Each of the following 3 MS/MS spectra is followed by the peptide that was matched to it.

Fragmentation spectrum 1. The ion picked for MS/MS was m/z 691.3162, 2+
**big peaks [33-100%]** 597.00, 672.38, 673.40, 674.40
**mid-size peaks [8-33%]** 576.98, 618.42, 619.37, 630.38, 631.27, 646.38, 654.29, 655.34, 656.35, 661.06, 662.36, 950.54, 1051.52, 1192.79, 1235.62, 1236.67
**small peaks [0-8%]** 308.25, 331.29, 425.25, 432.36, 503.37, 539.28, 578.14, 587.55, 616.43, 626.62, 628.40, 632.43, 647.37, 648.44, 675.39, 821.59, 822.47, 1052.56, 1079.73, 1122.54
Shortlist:
1) [Acetyl]-M[Oxidation]LEEDM[Oxidation]EVAIK	0.98
Share of listed intensity explained: 24% | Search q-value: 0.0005 | Residues the ladder does not order: D5-V8
Assignments:
331.29 → y3
432.36 → b3
597.00 → y10^2
821.59 → y7
950.54 → y8
1051.52 → b8
1052.56 → b8+i
1079.73 → y9
1122.54 → b9
1192.79 → y10
1235.62 → b10
1236.67 → b10+i

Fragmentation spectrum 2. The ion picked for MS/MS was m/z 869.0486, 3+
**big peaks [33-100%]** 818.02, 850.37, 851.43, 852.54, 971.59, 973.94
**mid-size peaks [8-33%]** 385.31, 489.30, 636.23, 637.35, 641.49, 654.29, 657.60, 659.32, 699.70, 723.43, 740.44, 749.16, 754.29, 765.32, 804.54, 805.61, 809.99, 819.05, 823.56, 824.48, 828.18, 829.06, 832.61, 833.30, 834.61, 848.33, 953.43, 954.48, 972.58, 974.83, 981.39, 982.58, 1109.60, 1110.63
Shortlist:
1) NPGTSTTPSQPNSAGVQDTEM[Oxidation]GPC[Carbamidomethyl]R	0.90
Share of listed intensity explained: 40% | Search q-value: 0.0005 | Residues the ladder does not order: N1-T7, P8-Q10, P11-G15, D18-T19, G22-R25
Assignments:
489.30 → y4
636.23 → y5
637.35 → y5+i
659.32 → b7
699.70 → b15^2
749.16 → b16^2
765.32 → y6
818.02 → y15^2
848.33 → y7-H2O
953.43 → b10-H2O
954.48 → b10-NH3
971.59 → b10
972.58 → b10+i
973.94 → y18^2
981.39 → y8
1109.60 → y9

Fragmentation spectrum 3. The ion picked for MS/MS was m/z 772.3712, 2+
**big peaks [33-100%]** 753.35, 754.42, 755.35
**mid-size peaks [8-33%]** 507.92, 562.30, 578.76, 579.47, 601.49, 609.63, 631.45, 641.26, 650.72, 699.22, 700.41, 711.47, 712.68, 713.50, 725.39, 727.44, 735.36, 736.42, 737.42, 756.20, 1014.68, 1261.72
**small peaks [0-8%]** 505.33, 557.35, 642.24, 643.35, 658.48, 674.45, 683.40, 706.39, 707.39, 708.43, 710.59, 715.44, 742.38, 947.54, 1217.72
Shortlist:
1) LM[Oxidation]TTNEIQSNIYT	0.90
Share of listed intensity explained: 6% | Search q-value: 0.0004 | Residues the ladder does not order: L1-E6, S9-I11, Y12-T13
Assignments:
706.39 → b6
725.39 → y6
947.54 → b8
1261.72 → b11

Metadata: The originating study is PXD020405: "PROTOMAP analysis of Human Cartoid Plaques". The biological material was derived from Homo sapiens. The protein sample was treated with trypsin for digestion. Fragmentation was carried out by CID. Expect fragment mass errors of up to 0.5 m/z.